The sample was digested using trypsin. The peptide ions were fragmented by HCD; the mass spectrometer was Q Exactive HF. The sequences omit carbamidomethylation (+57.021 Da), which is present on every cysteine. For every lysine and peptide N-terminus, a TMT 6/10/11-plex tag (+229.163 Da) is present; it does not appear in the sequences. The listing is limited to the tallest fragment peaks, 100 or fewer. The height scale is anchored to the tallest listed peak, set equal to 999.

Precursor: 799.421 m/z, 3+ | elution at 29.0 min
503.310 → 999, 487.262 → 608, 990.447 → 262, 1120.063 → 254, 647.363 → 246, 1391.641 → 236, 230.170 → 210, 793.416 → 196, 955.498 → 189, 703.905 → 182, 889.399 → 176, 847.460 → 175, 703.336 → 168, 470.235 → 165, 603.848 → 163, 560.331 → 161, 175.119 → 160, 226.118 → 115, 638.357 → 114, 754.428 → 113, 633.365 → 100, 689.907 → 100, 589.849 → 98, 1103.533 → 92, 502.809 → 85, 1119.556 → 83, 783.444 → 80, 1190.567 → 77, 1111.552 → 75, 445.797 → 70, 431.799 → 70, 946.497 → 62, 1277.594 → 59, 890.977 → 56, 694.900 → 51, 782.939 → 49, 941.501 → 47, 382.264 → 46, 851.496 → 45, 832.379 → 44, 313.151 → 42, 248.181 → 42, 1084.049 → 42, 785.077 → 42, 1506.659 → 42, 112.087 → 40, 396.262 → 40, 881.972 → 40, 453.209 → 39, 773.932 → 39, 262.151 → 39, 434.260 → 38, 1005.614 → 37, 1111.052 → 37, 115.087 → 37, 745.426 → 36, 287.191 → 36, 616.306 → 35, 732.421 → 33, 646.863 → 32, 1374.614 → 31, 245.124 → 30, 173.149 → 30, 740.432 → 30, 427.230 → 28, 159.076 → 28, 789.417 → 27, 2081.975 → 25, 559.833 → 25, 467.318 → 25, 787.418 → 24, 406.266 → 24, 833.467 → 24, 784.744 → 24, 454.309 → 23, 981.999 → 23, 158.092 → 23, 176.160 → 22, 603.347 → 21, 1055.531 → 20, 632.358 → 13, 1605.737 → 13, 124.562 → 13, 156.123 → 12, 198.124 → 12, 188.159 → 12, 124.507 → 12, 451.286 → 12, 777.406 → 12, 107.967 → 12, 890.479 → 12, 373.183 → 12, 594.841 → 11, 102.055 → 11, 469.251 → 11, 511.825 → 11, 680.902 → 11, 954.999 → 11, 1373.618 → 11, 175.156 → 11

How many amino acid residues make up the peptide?
18 residues long.

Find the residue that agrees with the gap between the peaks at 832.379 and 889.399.
Taking the difference yields 57.020, in agreement with glycine (G), residue mass 57.021.

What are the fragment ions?
y(1) +R 175.12
y(2) +S 262.15
y(4) +PQ 487.26
y(5) +E 616.31
y(6) +S 703.34
y(7) +E 832.38
y(8) +G 889.40
y(9) +T 990.45
y(10) +L 1103.53
y(11) +S 1190.57
y(12) +S 1277.59
y(13) +N 1391.64
y(14) +D 1506.66
y(15) +V 1605.74
y(16)^2+ +K 982.00
y(17)^2+ +F 1055.53
b(1) +G 287.19
b(2) +F 434.26
b(3)^2+ +K 396.26
b(4)^2+ +V 445.80
b(5) +D 1005.61
b(5)^2+ 503.31
b(6)^2+ +N 560.33
b(7)^2+ +S 603.85
b(8)^2+ +S 647.36
b(9)^2+ +L 703.91
b(10)^2+ +T 754.43
b(11)^2+ +G 782.94
b(12)^2+ +E 847.46
b(13)^2+ +S 890.98
b(14)^2+ +E 955.50
y(1)-NH3 158.09
y(2)-NH3 245.12
y(3)-NH3 373.18
y(4)-H2O 469.25
y(4)-NH3 470.24
y(13)-H2O 1373.62
y(13)-NH3 1374.61
b(7)-H2O^2+ 594.84
b(8)-H2O^2+ 638.36
b(9)-H2O^2+ 694.90
b(10)-H2O^2+ 745.43
b(11)-H2O^2+ 773.93
b(13)-H2O^2+ 881.97
b(14)-H2O^2+ 946.50
a(2) 406.27
p-H2O^3+ 793.42
int TG 159.08
int PQ-CO 198.12
int PQ 226.12
int PQS 313.15
Imm-E 102.06
Imm-R-NH3 112.09
whole tag 230.17
b(11)^2+ isotope 783.44

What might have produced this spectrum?
GFKVDNSSLTGESEPQSR
Estimated confidence: almost certain

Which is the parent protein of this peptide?
Sodium/potassium-transporting ATPase subunit alpha (R4VGQ9), residues 224 to 241.

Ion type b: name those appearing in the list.
b1, b2, b3, b4, b5, b6, b7, b8, b9, b10, b11, b12, b13 and b14.

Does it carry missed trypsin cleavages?
1 in total, after K3.

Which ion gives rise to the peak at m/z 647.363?
m/z 647.363 is due to b(8)^2+, that is, the first 8 residues (GFKVDNSS), charge 2+.